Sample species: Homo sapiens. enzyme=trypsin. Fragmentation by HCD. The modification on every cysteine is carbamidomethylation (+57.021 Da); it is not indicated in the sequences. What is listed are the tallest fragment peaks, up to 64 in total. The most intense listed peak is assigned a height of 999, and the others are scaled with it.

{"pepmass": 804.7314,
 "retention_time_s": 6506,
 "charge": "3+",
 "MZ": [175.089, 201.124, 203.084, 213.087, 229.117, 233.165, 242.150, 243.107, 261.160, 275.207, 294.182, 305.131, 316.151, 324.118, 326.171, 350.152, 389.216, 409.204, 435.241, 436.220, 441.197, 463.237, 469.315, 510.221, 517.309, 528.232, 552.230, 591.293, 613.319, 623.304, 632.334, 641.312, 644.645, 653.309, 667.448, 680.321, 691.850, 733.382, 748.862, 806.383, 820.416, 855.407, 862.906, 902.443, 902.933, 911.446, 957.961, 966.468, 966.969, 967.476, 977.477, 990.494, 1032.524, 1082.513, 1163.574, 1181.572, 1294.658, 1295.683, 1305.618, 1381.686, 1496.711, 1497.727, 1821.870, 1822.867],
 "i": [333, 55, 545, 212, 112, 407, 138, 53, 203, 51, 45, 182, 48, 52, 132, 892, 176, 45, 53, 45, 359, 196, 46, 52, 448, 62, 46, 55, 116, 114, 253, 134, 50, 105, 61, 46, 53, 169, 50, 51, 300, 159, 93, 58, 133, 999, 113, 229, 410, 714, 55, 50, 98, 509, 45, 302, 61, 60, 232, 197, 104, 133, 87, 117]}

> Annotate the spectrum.
y2 +KK: 275.207
y4 +NQ: 517.309
y5 +N(+0.98): 632.334
y6 +T: 733.382
y7 +S: 820.416
y8 +F: 967.476
y9 +D: 1082.513
y10 +V: 1181.572
y11 +L: 1294.658
y12 +S: 1381.686
y13 +D: 1496.711
y13++: 748.862
y15++ +DL: 862.906
y16 +P: 1821.870
y16++: 911.446
b2 +AM: 203.084
b3 +F: 350.152
b4 +L: 463.237
b5 +Q: 591.293
y10-H2O: 1163.574
y16-H2O++: 902.443
y16-NH3++: 902.933
y17-H2O++: 966.468
y17-NH3++: 966.969
a2: 175.089
a4: 435.241
internal SL: 201.124
internal PD: 213.087
internal DL: 229.117
internal FL-CO: 233.165
internal LQ: 242.150
internal NQ: 243.107
internal FL: 261.160
internal LDS: 316.151
internal PDL: 326.171
internal FLQ: 389.216
internal PDLD: 441.197
internal PDLDS: 528.232
internal PDLDSL: 641.312
y13 isotope: 1497.727
y16 isotope: 1822.867

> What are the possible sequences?
AMFLQPDLDSLVDFSTN(+0.98)NQKK (0.90)

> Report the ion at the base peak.
The annotation at m/z 911.446 is y16++, which stands for the last 16 residues (PDLDSLVDFSTNNQKK), charge 2+.

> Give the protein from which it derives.
Myb-binding protein 1A (MYBBP1A, Q9BQG0), residues 412 to 432.